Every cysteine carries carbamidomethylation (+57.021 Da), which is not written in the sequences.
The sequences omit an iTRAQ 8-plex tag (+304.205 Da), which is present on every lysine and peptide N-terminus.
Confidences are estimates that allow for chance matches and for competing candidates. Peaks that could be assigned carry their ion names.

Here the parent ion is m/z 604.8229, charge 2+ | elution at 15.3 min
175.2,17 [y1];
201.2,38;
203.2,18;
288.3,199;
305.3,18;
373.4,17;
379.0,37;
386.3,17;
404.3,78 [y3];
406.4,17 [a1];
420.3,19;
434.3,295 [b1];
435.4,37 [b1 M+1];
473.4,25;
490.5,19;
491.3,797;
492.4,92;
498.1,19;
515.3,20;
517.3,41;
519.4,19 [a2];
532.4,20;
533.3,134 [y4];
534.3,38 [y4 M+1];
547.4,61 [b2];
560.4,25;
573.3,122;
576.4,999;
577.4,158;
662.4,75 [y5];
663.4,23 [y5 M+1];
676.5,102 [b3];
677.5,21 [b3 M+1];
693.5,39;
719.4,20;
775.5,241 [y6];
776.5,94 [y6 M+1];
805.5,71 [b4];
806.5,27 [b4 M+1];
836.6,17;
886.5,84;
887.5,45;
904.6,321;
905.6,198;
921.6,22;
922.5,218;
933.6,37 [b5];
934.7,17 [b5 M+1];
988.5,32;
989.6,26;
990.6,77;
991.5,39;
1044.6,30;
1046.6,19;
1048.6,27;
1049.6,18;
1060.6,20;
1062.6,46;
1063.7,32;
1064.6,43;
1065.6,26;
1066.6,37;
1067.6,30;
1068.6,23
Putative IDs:
1) ELEEQTR, near certain, 99%
Modified residues: only the fixed ones; Error: -3.2 ppm; Explained intensity: 25%; Measured neutral mass: 1207.631 Da; Order taken from the database: none

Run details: Taxonomy: Rattus rattus. Sample conditions: material: INS-1E insulinoma cells; strain: INS-1E. Proteins were cut into peptides with trypsin. Fragmentation was carried out by CID, with LTQ Orbitrap Velos as the instrument. MS2 resolution: low (0.5 m/z tolerance).